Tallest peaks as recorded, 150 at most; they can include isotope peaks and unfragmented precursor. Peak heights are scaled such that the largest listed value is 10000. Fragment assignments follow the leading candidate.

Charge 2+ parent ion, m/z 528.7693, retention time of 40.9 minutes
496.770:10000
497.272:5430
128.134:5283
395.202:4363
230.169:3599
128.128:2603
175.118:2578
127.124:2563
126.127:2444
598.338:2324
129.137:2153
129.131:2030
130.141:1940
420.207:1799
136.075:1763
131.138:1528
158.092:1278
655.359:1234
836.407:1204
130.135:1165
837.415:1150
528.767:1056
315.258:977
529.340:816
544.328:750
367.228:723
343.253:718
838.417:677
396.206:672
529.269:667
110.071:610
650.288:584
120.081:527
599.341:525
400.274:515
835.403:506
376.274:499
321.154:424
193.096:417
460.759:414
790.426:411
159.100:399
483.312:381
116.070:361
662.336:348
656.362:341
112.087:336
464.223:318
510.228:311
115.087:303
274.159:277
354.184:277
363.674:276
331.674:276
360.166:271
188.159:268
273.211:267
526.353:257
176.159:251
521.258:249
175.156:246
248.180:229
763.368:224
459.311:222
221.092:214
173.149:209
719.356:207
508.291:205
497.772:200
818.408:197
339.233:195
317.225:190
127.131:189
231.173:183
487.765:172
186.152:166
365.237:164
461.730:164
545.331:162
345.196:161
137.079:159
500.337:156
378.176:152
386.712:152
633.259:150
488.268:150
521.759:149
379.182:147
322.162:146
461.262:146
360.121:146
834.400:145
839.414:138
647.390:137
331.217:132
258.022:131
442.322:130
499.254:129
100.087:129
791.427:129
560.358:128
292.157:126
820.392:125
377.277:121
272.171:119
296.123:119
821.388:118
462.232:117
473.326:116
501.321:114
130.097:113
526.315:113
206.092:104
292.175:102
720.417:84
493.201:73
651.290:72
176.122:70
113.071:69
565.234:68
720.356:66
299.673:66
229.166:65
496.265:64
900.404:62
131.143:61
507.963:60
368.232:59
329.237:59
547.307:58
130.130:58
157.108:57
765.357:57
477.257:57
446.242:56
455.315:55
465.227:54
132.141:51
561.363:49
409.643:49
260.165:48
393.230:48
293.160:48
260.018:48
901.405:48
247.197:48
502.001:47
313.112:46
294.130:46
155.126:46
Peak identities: y1+ 175.118 | y3+ 395.202 | y4+ 510.228 | b2+ 400.274 | b3+ 547.307 | b4+ 662.336 | b5+ 719.356 | y1-H2O+ 157.108 | y1-NH3+ 158.092 | y2-NH3+ 321.154 | y3-NH3+ 378.176 | y4-NH3+ 493.201 | b3-CH4SO+ 483.312 | b4-CH4SO+ 598.338 | b5-CH4SO+ 655.359 | precursor-CH4SO++ 496.770 | precursor++ 528.767 | immonium R-NH3 112.087 | immonium Y 136.075 | tag ion 230.169 | reporter 126.127 | reporter 127.124 | reporter 127.131 | reporter 128.128 | reporter 128.134 | reporter 129.131 | reporter 129.137 | reporter 130.130 | reporter 130.135 | reporter 130.141 | reporter 131.138 | reporter 131.143 | reporter iso1 132.141 | immonium Y iso1 137.079 | y1+ iso1 176.122 | tag ion iso1 231.173 | y3+ iso1 396.206 | precursor-CH4SO++ iso1 497.272 | precursor-CH4SO++ iso2 497.772 | precursor++ iso1 529.269 | b4-CH4SO+ iso1 599.341 | b5-CH4SO+ iso1 656.362 | b5+ iso1 720.356
Candidates: {"[TMT6plex]-GLM[Oxidation]N[Deamidated]GYR": "high"}
Modifications: a TMT 6/10/11-plex tag on the N-terminus, oxidation on M3 and deamidation on N4 | Formula: C42[13C]4H74N11[15N]O14S | Precursor mass error: -3.0 ppm | Cleavages seen: 5 of 6 | Protein match: Caprin-1 (Caprin1, Q60865) | Residues: 618-624 | Precursor neutral mass: 1055.524 Da

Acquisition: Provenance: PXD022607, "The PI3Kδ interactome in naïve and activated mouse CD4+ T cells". Taxon: Mus musculus. Cleavage enzyme: trypsin. Which instrument and fragmentation? Q Exactive Plus and HCD.